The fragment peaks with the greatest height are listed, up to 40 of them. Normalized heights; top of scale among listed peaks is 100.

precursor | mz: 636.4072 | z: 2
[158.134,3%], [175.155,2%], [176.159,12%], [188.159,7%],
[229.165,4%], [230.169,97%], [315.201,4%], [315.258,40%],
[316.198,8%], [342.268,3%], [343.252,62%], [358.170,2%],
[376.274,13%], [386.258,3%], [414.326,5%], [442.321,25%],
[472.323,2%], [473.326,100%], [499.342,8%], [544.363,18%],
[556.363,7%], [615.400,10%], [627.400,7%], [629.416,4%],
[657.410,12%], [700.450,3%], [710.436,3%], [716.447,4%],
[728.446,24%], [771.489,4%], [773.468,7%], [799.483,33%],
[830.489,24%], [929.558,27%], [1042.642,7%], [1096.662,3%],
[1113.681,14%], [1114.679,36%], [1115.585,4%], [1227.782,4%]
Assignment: [+229.1629]-IVGGTAAPK[+229.1629]
Assignment confidence: 99%
Chemical formula: C52[13C]8H104N12[15N]2O15
Theoretical neutral mass: 1270.8015 Da
Cleavages seen: 8 of 8
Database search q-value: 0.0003
Measured neutral mass: 1270.800 Da
Peak labels:
[158.134,3%] unassigned, [175.155,2%] unassigned, [176.159,12%] unassigned, [188.159,7%] unassigned,
[229.165,4%] unassigned, [230.169,97%] intact tag, [315.201,4%] unassigned, [315.258,40%] a1,
[316.198,8%] unassigned, [342.268,3%] unassigned, [343.252,62%] b1, [358.170,2%] unassigned,
[376.274,13%] y1, [386.258,3%] unassigned, [414.326,5%] a2, [442.321,25%] b2,
[472.323,2%] unassigned, [473.326,100%] y2, [499.342,8%] b3, [544.363,18%] y3,
[556.363,7%] b4, [615.400,10%] y4, [627.400,7%] parent-H2O²⁺, [629.416,4%] a5,
[657.410,12%] b5, [700.450,3%] a6, [710.436,3%] b6-H2O, [716.447,4%] y5,
[728.446,24%] b6, [771.489,4%] a7, [773.468,7%] y6, [799.483,33%] b7,
[830.489,24%] y7, [929.558,27%] y8, [1042.642,7%] unassigned, [1096.662,3%] unassigned,
[1113.681,14%] unassigned, [1114.679,36%] unassigned, [1115.585,4%] unassigned, [1227.782,4%] unassigned

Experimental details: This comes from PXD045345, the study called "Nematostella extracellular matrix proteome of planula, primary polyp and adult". The sample was obtained from Nematostella vectensis. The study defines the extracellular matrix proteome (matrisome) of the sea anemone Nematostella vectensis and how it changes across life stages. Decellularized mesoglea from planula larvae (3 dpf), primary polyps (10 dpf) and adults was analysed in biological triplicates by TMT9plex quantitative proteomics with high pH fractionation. Sample conditions: material: decellularized mesoglea (extracellular matrix). Proteins were cut into peptides with trypsin. Source instrument: Q Exactive.